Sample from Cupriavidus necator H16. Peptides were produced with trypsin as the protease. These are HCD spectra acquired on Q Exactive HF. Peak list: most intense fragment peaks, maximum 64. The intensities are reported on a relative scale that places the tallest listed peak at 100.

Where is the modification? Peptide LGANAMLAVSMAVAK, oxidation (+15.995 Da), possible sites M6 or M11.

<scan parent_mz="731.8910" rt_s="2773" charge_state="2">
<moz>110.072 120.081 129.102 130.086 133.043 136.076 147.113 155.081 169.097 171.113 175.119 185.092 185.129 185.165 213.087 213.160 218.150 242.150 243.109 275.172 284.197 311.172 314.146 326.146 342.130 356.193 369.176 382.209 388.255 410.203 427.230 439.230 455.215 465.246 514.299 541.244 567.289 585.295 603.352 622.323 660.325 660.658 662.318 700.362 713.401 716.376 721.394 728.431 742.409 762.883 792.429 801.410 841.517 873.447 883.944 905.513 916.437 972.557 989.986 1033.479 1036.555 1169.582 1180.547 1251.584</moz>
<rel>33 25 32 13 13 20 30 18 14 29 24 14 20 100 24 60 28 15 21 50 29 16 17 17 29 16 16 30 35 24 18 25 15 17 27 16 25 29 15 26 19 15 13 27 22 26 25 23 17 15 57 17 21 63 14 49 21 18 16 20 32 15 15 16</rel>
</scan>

The modification sits at M11, so the peptide is LGANAMLAVSM[+15.9949]AVAK. Checked against y6 at 622.323, y8 at 792.429 and y9 at 905.513: M11 fits, no fit for M6.

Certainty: very high
Fragment matches:
  129.102 y1-18
  130.086 y1-17
  147.113 y1
  171.113 b2
  218.150 y2
  242.150 b3
  243.109 int GAN
  284.197 int LAV
  314.146 int GANA
  356.193 b4
  388.255 y4
  410.203 b5-17
  427.230 b5
  541.244 b6-17
  622.323 y6
  721.394 y7
  728.431 y8-64
  792.429 y8
  841.517 y9-64
  905.513 y9
  972.557 y10-64
  1036.555 y10